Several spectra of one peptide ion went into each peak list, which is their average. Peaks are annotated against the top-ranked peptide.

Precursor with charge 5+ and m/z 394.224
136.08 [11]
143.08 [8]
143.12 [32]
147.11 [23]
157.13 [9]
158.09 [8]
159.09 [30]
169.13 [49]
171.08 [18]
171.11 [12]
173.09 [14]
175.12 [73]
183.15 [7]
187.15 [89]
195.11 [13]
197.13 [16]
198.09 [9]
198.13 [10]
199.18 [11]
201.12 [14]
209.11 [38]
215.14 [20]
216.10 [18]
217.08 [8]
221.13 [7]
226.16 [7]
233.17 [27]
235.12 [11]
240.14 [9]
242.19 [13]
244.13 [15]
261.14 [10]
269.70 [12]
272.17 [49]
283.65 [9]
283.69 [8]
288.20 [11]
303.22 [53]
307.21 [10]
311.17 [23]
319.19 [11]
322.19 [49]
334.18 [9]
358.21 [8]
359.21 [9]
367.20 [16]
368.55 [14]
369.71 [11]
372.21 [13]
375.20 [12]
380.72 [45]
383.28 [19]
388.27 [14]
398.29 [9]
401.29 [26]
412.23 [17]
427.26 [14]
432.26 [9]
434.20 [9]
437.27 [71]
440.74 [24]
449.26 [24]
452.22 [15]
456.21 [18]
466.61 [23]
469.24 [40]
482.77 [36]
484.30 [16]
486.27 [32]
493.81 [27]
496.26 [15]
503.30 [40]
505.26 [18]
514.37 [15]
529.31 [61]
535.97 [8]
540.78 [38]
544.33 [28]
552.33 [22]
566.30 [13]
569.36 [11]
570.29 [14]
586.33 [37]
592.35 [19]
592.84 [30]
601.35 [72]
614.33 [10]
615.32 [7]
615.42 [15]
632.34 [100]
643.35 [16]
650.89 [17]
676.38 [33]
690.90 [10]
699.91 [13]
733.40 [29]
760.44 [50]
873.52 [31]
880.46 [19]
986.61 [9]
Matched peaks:
y1-NH3	158.09
b3++	173.09
y1	175.12
b2	217.08
y2	303.22
internal PVN	311.17
b6++	334.18
y6-NH3++	372.21
b7-NH3++	375.20
y6++	380.72
internal PVNT	412.23
y3	432.26
y7++	437.27
y12+++	466.61
internal DKPQ	469.24
y4-NH3	486.27
y8++	493.81
y4	503.30
y9++	544.33
b5	570.29
y10-H2O++	592.35
y10-NH3++	592.84
y10++	601.35
y5-H2O	614.33
y5-H2O M+1	615.32
y5	632.34
y11++	650.89
y12-NH3++	690.90
y6	760.44
y7	873.52
b8	880.46
y8	986.61
What it could be:
#1 TDKPQPVNTLLKEAEKR: 99%
Modified residues: none; Bonds covered: 14 of 16

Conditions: The biological material was derived from Escherichia coli. Which fragmentation method? HCD.